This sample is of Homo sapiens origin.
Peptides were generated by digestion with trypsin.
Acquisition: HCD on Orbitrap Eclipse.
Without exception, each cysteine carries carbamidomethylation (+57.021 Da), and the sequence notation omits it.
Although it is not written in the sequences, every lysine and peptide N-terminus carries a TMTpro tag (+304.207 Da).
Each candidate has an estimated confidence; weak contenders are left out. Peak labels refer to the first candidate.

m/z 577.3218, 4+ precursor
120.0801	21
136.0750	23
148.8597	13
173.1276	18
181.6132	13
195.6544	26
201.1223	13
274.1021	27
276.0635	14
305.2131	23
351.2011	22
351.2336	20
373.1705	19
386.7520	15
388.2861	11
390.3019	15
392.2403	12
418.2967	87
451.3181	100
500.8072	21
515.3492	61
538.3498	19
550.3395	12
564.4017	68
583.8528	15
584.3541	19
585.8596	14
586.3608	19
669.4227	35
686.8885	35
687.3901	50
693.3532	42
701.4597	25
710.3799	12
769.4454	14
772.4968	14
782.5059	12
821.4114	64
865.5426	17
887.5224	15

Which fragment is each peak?
173.1276: int(IS-CO), 201.1223: int(IS), 274.1021: int(SDA), 276.0635: int(CD), 305.2131: tag ion, 351.2336: y3++, 373.1705: int(SDAV), 386.7520: y4++, 390.3019: a1, 418.2967: b1, 451.3181: y1, 500.8072: y6++, 550.3395: y7++, 564.4017: y2, 585.8596: y8++, 586.3608: y8++ 13C, 686.8885: y10++, 687.3901: y10++ 13C, 693.3532: b3, 701.4597: y3, 772.4968: y4, 821.4114: b4, 887.5224: y5

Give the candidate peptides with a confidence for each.
#1 ICDQISDAVLDAHLK (near certain, 99%)

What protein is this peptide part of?
S-adenosylmethionine synthase isoform type-1 (MAT1A, Q00266), residues 33 to 47.

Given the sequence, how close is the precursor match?
The calculated m/z equals 577.3222; accordingly, the error equals -0.7 ppm.

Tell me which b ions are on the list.
b1, b3 and b4.